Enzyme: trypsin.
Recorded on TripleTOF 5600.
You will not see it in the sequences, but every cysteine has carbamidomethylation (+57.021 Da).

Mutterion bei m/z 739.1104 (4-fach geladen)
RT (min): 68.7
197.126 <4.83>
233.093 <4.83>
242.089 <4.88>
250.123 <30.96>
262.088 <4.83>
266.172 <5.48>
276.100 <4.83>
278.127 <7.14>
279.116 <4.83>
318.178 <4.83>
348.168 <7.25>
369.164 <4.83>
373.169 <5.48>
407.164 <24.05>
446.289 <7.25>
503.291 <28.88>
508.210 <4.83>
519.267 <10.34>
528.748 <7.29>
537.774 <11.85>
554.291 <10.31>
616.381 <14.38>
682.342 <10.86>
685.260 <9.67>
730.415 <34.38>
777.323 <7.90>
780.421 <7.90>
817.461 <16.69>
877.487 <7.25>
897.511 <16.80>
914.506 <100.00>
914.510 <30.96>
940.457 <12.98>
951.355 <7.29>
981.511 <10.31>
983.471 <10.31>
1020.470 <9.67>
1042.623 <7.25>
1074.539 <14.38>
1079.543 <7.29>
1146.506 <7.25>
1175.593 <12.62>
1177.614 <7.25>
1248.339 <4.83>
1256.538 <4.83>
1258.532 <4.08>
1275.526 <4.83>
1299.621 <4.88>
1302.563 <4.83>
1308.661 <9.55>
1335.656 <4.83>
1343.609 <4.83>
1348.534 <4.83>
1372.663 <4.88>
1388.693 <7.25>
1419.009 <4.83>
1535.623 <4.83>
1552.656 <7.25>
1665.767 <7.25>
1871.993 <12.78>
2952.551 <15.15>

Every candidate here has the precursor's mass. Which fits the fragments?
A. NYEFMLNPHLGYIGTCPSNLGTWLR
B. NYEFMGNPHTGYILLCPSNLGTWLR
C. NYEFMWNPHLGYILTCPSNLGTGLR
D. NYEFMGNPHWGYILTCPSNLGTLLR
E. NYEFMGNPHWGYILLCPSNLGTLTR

Candidate C. Per candidate, the matched b and y ions number 3 for A, 2 for B, 15 for C, 2 for D and 2 for E.

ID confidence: confident
Peak identities: a2 at 250.123, internal-TC at 262.088, internal-FM at 279.116, b3 at 407.164, y5 at 503.291, y10^2+ at 537.774, y6 at 616.381, b5 at 685.260, y7 at 730.415, y8 at 817.461, y9 at 914.506, b15^2+ at 940.457, b16^2+ at 1020.470, y10 at 1074.539, y11 at 1175.593, b12-NH3 at 1535.623, b12 at 1552.656, b13 at 1665.767, y17 at 1871.993